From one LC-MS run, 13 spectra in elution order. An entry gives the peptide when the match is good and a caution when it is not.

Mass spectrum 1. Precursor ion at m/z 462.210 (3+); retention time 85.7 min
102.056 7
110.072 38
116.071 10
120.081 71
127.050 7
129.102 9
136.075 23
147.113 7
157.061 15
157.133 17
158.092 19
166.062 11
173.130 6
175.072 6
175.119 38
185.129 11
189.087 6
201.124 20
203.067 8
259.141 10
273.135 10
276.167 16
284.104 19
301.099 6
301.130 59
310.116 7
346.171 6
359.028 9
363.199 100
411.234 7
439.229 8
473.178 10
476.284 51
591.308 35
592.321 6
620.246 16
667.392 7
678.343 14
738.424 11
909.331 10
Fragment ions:
175.12 → y1 +R
276.17 → y2 +T
363.20 → y3 +S
476.28 → y4 +L
591.31 → y5 +D
678.34 → y6 +S
301.13 → b2 +YH
473.18 → b4 +N[Deamidated]G
620.25 → b5 +F
909.33 → b8 +SSD
158.09 → y1-NH3
259.14 → y2-NH3
346.17 → y3-NH3
273.14 → a2
157.06 → SS-H2O internal
173.13 → LS-CO internal
175.07 → SS internal
189.09 → ST internal
201.12 → LS internal
203.07 → SD internal
310.12 → HN[Deamidated]G internal
110.07 → imm H
120.08 → imm F
136.08 → imm Y
Suggested sequence: YHN[Deamidated]GFSSDLSTR, probability 95%
Modified residues: deamidation on N3; Calculated mass: 1383.6055 Da; Bond coverage: 9 of 11

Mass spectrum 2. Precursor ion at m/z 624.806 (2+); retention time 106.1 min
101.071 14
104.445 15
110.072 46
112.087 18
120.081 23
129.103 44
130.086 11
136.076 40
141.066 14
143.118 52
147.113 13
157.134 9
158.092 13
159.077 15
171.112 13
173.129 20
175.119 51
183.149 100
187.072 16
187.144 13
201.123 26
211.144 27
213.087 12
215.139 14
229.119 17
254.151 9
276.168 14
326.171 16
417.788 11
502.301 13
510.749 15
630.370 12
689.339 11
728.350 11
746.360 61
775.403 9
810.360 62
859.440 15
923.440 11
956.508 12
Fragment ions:
175.12 → y1 +R
810.36 → y7
923.44 → y8 +I
510.75 → y9 2+ +P
229.12 → b2 +ID
326.17 → b3 +P
158.09 → y1-NH3
689.34 → y6-CH4SO
746.36 → y7-CH4SO
859.44 → y8-CH4SO
201.12 → a2
112.09 → imm R-NH3
Suggested sequence: IDPIGTC[Propionamide]VGM[Oxidation]R, probability 35%; other, probability 65%

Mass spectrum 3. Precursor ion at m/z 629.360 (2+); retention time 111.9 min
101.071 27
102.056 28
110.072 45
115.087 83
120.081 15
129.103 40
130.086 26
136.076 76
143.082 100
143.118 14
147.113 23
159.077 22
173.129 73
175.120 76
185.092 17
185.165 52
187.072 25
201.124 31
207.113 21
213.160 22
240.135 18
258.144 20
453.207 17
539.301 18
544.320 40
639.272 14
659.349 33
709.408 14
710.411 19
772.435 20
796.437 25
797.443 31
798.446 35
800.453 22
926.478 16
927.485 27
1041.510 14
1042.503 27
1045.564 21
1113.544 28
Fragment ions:
175.12 → y1 +R
544.32 → y4 +QLQ
659.35 → y5 +N[Deamidated]
772.44 → y6 +I
1045.56 → y9 +TTA
213.16 → b2 +LV
927.49 → y8-NH3
185.17 → a2
101.07 → imm Q
Suggested sequence: LVTTAIN[Deamidated]QLQR, probability 95%
Modified residues: deamidation on N7; Calculated mass: 1256.7089 Da; Bond coverage: 5 of 10

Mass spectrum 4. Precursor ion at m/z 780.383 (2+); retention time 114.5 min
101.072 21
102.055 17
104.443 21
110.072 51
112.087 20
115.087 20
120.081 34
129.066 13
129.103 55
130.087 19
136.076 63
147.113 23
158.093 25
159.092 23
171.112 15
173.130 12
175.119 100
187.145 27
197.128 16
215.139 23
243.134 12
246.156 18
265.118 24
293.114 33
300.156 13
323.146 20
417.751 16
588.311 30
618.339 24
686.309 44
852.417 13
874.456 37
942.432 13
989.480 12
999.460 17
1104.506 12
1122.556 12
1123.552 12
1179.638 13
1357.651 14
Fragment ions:
175.12 → y1 +R
246.16 → y2 +A
618.34 → y6
874.46 → y8 +QQ
989.48 → y9 +D
1104.51 → y10 +D
243.13 → b2 +[Formyl]-TI
300.16 → b3 +G
686.31 → b6 +RDD
942.43 → b8 +QQ
999.46 → b9 +G
158.09 → y1-NH3
102.06 → a1
215.14 → a2
171.11 → IG internal
101.07 → imm Q
112.09 → imm R-NH3
120.08 → imm F
Suggested sequence: [Formyl]-TIGRDDQQGPFAAR, probability 70%; other, probability 30%

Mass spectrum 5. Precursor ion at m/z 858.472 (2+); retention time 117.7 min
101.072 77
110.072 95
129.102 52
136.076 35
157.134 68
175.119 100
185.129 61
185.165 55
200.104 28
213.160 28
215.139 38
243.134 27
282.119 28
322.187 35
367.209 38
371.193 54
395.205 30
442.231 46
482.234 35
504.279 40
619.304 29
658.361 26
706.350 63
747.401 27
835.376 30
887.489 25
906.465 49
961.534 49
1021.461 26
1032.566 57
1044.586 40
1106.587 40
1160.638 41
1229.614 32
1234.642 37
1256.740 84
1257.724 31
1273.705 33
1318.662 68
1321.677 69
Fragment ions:
175.12 → y1 +R
504.28 → y4 +ETV
619.30 → y5 +D
747.40 → y6 +K
961.53 → y8 +TL
1032.57 → y9 +A
1160.64 → y10 +Q
1273.71 → y11 +L
243.13 → b2 +LE
371.19 → b3 +Q
442.23 → b4 +A
215.14 → a2
101.07 → imm Q
Suggested sequence: LEQALQATLKDETVR with an M+1 precursor, probability 99%
Modified residues: none; Calculated mass: 1713.9261 Da; Bond coverage: 10 of 14

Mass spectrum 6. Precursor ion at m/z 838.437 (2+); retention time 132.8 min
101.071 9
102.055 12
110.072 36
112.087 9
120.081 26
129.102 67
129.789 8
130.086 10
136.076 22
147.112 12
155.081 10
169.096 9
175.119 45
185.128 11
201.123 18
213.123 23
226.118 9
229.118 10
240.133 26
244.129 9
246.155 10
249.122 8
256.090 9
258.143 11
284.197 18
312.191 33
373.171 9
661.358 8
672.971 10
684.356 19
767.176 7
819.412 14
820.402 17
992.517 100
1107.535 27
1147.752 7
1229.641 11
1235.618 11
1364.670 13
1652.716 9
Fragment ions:
175.12 → y1 +R
246.16 → y2 +A
661.36 → y6
992.52 → y9 +PAY
1107.54 → y10 +D
1235.62 → y11 +K
1364.67 → y12 +E
213.12 → b2 +[Formyl]-AL
312.19 → b3 +V
684.36 → b6 +EKD
185.13 → a2
284.20 → a3
169.10 → PA internal
201.12 → VT internal
229.12 → VE internal
240.13 → EK-H2O internal
244.13 → KD internal
258.14 → EK internal
373.17 → EKD internal
101.07 → imm Q
102.06 → imm E
112.09 → imm R-NH3
136.08 → imm Y
Suggested sequence: [Formyl]-ALVEKDPAYSQVTAR, probability 85%; other, probability 15%
Modified residues: formylation on the N-terminus; Calculated mass: 1674.8577 Da; Bond coverage: 8 of 14

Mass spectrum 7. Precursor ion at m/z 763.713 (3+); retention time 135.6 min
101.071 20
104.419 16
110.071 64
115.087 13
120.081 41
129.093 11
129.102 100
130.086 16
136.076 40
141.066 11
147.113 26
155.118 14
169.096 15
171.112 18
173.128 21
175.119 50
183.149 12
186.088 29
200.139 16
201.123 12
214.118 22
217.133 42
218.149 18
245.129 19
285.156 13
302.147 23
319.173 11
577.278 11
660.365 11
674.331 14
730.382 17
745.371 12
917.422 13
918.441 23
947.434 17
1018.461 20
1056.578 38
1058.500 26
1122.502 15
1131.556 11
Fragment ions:
147.11 → y1 +K
218.15 → y2 +A
577.28 → y5 +TEE
674.33 → y6 +P
745.37 → y7 +A
917.42 → y9 +GD
1018.46 → y10 +T
1131.56 → y11 +L
214.12 → b2 +VN
285.16 → b3 +A
129.10 → y1-H2O
130.09 → y1-NH3
200.14 → y2-H2O
201.12 → y2-NH3
110.07 → imm H
136.08 → imm Y
Suggested sequence: VNAM[Oxidation]VYGGHVLLTGDAPTEEAK with an M+1 precursor, probability 90%
Modified residues: oxidation on M4; Calculated mass: 2287.1154 Da; Bond coverage: 10 of 21

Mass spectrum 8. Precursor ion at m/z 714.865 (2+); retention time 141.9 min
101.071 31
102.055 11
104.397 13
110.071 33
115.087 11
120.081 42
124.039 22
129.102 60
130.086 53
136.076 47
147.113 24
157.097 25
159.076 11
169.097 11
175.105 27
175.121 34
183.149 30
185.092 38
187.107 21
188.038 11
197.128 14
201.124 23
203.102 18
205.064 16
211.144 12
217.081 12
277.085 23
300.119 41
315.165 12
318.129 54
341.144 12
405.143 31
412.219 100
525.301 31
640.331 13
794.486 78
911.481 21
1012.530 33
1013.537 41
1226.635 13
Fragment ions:
147.11 → y1 +K
315.17 → y3 +AD[Dehydrated]
412.22 → y4 +P
525.30 → y5 +L
640.33 → y6 +D
911.48 → y9 +GTI
1012.53 → y10 +T
1226.64 → y12 +DV
203.10 → b2 +TT
318.13 → b3 +D
129.10 → y1-H2O
130.09 → y1-NH3
185.09 → b2-H2O
300.12 → b3-H2O
175.11 → a2
159.08 → TG internal
169.10 → PA internal
183.15 → LP-CO internal
201.12 → VT internal
211.14 → LP internal
217.08 → TD internal
1013.54 → y10 13C
Suggested sequence: TTDVTGTIDLPAD[Dehydrated]K, probability 85%; other, probability 15%
Modified residues: dehydration on D13; Calculated mass: 1427.7144 Da; Bond coverage: 9 of 13

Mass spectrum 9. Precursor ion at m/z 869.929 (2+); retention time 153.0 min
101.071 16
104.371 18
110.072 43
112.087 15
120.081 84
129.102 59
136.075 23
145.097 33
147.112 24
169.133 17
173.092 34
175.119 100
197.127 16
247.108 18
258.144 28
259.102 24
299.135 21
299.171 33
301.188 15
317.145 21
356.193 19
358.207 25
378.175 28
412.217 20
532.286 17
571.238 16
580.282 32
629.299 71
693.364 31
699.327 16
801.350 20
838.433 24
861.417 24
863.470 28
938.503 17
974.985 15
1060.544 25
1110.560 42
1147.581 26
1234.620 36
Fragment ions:
175.12 → y1 +R
938.50 → y8
1110.56 → y10 +GD
629.30 → b6
801.35 → b8 +GD
861.42 → precursor-NH3 2+
101.07 → imm Q
112.09 → imm R-NH3
120.08 → imm F
Suggested sequence: RTGAQN[Deamidated]GDIIFFGADR, probability 50%; other, probability 50%

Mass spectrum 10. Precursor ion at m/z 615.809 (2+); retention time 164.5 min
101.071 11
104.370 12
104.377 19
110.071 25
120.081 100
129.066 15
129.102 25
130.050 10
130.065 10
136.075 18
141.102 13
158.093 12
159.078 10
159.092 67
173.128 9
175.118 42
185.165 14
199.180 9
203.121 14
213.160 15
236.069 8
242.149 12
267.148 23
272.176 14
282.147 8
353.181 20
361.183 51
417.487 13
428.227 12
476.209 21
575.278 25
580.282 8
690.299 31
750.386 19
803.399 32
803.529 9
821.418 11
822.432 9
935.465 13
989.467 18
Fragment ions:
175.12 → y1 +R
361.18 → y3 +GE
476.21 → y4 +N[Deamidated]
575.28 → y5 +V
690.30 → y6 +D
989.47 → y8 +WL
129.07 → b2 +GA
242.15 → b3 +I
428.23 → b4 +W
158.09 → y1-NH3
101.07 → a2
159.09 → imm W
Suggested sequence: GAIWLDVN[Deamidated]GER, probability 99%
Modified residues: deamidation on N8; Calculated mass: 1229.6041 Da; Bond coverage: 8 of 10

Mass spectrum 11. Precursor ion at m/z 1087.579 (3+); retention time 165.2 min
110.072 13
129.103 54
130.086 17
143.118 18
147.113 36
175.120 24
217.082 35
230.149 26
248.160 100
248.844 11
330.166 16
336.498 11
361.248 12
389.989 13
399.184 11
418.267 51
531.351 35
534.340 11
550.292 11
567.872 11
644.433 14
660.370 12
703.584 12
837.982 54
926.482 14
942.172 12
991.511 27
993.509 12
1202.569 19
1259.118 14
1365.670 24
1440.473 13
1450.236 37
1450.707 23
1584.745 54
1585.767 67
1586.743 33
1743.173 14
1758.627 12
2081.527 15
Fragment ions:
147.11 → y1 +K
248.16 → y2 +T
361.25 → y3 +I
418.27 → y4 +G
531.35 → y5 +L
644.43 → y6 +L
837.98 → y15 2+
217.08 → b2 +SE
330.17 → b3 +L
1584.75 → b14
129.10 → y1-H2O
130.09 → y1-NH3
230.15 → y2-H2O
Suggested sequence: SELLNENDRVVAEDKRPASYDNVLLGITK with an M+2 precursor, probability 90%
Modified residues: none; Calculated mass: 3257.6892 Da; Bond coverage: 9 of 28

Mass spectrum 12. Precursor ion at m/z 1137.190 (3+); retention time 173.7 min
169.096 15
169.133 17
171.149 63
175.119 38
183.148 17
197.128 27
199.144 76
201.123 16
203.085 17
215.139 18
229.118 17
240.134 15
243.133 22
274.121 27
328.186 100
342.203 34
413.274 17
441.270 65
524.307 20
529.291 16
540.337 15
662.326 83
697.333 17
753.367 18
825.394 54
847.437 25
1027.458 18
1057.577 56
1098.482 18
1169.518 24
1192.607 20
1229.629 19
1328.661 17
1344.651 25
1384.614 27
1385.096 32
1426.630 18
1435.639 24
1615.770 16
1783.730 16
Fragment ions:
175.12 → y1 +R
697.33 → y6
825.39 → y8 +GA
1027.46 → y10 +SD
1098.48 → y11 +A
1169.52 → y12 +A
1426.63 → y15 +AAD
1385.10 → y29 2+
199.14 → b2 +VV
328.19 → b3 +E
441.27 → b4 +L
540.34 → b5 +V
171.15 → a2
413.27 → a4
169.13 → PV-CO internal
197.13 → PV internal
201.12 → VT internal
215.14 → EL-CO internal
229.12 → VE internal
243.13 → EL internal
342.20 → VEL internal
Suggested sequence: VVELVTPVLAESDSADGQ[Deamidated]GDAADAASDGAGQAHER, probability 70%; VVELVTPVLAESDSADGQGDAADAASDGAGQAHER with an M+1 precursor, probability 20%
Either deamidation, or the instrument picked a heavier isotope.

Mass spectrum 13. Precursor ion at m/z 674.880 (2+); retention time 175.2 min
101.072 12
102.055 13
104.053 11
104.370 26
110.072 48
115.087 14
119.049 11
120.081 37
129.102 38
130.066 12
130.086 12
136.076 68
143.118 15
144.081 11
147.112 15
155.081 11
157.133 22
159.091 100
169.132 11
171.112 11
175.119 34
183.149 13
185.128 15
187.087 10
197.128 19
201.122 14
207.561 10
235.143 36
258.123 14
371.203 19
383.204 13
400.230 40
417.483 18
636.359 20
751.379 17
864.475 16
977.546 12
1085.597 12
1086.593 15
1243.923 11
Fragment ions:
175.12 → y1 +R
400.23 → y4 +PGA
636.36 → y6 +HV
751.38 → y7 +D
864.48 → y8 +L
977.55 → y9 +L
185.13 → b2 +LA
371.20 → b3 +W
383.20 → y4-NH3
157.13 → a2
155.08 → PG internal
169.13 → VP-CO internal
197.13 → VP internal
258.12 → AW internal
110.07 → imm H
159.09 → imm W
Suggested sequence: LAWLLDHVPGAR with an M+1 precursor, probability 99%
Modified residues: none; Calculated mass: 1346.7459 Da; Bond coverage: 7 of 11

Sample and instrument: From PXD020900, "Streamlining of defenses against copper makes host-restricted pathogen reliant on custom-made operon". The sample originates from Bordetella bronchiseptica. Sample conditions: material: cells; medium: Stainer-Scholte medium. The digest was prepared with trypsin. The data come from Q Exactive.